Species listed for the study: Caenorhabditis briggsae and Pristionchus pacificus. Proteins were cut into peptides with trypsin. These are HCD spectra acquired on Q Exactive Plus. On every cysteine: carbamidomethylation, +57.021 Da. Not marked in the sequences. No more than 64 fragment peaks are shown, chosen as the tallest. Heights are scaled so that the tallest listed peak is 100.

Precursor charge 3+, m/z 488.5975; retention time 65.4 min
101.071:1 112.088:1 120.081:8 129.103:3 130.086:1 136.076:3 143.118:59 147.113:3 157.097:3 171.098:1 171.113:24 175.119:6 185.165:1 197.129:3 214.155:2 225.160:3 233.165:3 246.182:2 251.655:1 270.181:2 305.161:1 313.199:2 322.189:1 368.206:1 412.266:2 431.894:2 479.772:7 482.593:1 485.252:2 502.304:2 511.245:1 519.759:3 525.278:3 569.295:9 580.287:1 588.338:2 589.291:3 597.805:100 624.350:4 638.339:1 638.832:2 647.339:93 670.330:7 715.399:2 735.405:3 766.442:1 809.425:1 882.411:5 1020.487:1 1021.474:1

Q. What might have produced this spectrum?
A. {"GLVGVRPDGQYFR": "near certain"}

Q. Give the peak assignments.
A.
Imm-Q 101.071
Imm-R-NH3 112.088
Imm-F 120.081
internal VG-CO 129.103
Imm-Y 136.076
a2 143.118
internal VG 157.097
b2 171.113
y1 175.119
b3 270.181
y2-NH3 305.161
internal GVR 313.199
y2 322.189
internal VGVR 412.266
y11^3+ 431.894
parent-H2O^3+ 482.593
y3 485.252
y8-NH3^2+ 511.245
y8^2+ 519.759
y9^2+ 569.295
y10-NH3^2+ 589.291
y10^2+ 597.805
y11-H2O^2+ 638.339
y11-NH3^2+ 638.832
y11^2+ 647.339
y5 670.330
y7 882.411